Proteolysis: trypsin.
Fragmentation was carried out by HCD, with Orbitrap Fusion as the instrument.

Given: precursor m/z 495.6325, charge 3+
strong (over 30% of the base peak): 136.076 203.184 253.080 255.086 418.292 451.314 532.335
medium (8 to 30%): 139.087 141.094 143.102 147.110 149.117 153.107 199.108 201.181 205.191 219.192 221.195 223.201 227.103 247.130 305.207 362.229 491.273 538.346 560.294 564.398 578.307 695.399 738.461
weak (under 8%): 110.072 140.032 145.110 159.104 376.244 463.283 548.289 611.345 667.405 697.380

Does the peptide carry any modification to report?
Yes, the following: an iTRAQ 8-plex tag on the N-terminus and an iTRAQ 8-plex tag on K7.

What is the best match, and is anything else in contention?
(+304.21)-INYPEIK(+304.21)
Posterior probability: 0.95

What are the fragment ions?
imm. Y = 136.076 | intact tag = 305.207 | b1 = 418.292 | y1 = 451.314 | b2 = 532.335 | y2 = 564.398 | a3 = 667.405 | b3 = 695.399